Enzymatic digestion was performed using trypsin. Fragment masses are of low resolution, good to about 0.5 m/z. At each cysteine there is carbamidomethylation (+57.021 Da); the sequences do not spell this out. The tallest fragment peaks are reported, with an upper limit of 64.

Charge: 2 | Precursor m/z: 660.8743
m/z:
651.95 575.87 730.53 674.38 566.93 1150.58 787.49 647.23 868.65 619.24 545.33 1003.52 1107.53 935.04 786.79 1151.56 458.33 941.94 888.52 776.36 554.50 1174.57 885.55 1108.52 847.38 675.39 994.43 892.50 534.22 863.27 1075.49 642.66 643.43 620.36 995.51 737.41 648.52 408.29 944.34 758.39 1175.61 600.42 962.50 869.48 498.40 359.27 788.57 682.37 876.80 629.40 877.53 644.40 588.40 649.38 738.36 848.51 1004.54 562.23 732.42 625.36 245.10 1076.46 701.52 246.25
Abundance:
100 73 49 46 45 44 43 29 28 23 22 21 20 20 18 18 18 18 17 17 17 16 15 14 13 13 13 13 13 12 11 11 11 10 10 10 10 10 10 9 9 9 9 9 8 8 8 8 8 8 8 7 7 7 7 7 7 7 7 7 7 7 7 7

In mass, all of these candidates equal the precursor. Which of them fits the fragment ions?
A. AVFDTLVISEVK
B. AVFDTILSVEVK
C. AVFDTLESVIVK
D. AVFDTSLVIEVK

C fits best.

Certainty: confident, 99%
Marked peaks:
mz,ion
359.27,y3
458.33,y4
534.22,b5
545.33,y5
566.93,y10-H2O 2+
575.87,y10 2+
625.36,y11 2+
629.40,b6-H2O
647.23,b6
651.95,p-H2O 2+
674.38,y6
675.39,y6 iso1
758.39,b7-H2O
776.36,b7
787.49,y7
788.57,y7 iso1
863.27,b8
888.52,y8
962.50,b9
1003.52,y9
1004.54,y9 iso1
1075.49,b10
1076.46,b10 iso1
1150.58,y10
1151.56,y10 iso1
1174.57,b11
1175.61,b11 iso1